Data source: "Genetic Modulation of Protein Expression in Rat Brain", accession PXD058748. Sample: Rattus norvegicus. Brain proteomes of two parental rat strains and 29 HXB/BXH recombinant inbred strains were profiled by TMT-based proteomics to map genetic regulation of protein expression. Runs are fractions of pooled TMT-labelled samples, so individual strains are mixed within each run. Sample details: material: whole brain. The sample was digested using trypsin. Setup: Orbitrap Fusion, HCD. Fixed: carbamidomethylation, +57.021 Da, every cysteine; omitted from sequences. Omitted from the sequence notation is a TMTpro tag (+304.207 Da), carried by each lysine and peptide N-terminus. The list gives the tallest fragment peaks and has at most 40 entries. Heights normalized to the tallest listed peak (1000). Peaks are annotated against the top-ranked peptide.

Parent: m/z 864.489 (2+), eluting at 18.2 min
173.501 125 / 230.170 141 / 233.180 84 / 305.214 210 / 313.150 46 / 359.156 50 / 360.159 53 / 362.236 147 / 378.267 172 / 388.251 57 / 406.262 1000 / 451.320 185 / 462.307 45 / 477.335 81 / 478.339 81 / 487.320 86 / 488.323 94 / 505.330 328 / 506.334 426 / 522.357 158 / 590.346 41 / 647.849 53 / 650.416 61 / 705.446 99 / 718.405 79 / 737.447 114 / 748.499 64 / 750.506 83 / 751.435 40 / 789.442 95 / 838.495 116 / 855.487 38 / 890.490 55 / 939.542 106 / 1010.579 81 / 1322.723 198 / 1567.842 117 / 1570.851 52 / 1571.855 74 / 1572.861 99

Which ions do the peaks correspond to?
y1 451.320; y2 522.357; y3 650.416; y4 737.447; y5 838.495; y6 939.542; y7 1010.579; y10 1322.723; b1 406.262; b3 590.346; b4 718.405; b5 789.442; b6 890.490; y2-NH3 505.330; a1 378.267; parent-H2O^2 855.487; int. PSQ 313.150; cleaved tag 305.214

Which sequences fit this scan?
1. TPSQATTSQAK, very strong

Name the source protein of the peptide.
Leukocyte receptor cluster member 4 (Mboat7, B5DFK0), residues 457 to 467.